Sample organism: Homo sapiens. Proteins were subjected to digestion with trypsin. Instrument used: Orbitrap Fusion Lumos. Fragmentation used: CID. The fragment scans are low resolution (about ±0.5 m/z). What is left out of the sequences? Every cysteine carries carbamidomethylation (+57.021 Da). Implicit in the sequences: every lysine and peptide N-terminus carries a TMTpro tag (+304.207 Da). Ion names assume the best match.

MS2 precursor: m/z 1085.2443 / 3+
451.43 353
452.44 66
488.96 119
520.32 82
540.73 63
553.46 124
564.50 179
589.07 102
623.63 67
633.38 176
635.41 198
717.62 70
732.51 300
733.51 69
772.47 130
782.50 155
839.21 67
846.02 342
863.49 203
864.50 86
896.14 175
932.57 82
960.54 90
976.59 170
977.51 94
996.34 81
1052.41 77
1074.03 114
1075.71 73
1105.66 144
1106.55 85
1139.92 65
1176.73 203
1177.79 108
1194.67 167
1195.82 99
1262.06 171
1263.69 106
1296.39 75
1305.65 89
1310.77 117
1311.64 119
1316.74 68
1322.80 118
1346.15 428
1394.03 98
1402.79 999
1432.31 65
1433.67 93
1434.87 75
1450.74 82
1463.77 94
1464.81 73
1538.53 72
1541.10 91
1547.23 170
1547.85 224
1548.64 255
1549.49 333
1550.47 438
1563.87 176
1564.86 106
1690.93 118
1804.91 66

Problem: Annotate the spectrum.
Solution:
y1 +K	451.43
y2 +I	564.50
y3 +A	635.41
y4 +H	772.47
y5 +C	932.57
y7 +DF	1194.67
y8 +Q	1322.80
y9 +Q	1450.74
y10 +L	1563.87
y10++	782.50
y11++ +I	839.21
y12++ +N	896.14
y13++ +E	960.54
y14++ +A	996.34
y17++ +EAS	1139.92
y19++ +ML	1262.06
y20++ +V	1311.64
b2 +SQ	520.32
b3 +I	633.38
b5 +VM	863.49
b6 +L	976.59
b7 +E	1105.66
b7++	553.46
b8 +A	1176.73
b9 +S	1263.69
b11 +AE	1463.77
b13 +NI	1690.93
b13++	846.02
b21++	1346.15
y8-NH3	1305.65
y9-NH3	1433.67
b10-H2O	1316.74
b8++ or y7-H2O++	589.07
b4 or b11++	732.51
y1 iso1	452.44
b5 iso1	864.50
b6 iso1	977.51
b7 iso1	1106.55
b8 iso1	1177.79
y7 iso1	1195.82
b11 iso1	1464.81
y10 iso1	1564.86

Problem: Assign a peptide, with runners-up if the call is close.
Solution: SQIVMLEASAENILQQDFCHAIK
Probability correct: 0.99

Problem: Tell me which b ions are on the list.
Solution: b2, b3, b5, b6, b7, b8, b9, b11, b13 and b21.

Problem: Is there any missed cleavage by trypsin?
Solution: No.

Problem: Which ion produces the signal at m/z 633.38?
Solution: The peak at m/z 633.38 is the ion b3, which here means the first 3 residues (SQI), charge 1+.

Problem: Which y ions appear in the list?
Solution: y1, y2, y3, y4, y5, y7, y8, y9, y10, y11, y12, y13, y14, y17, y19 and y20.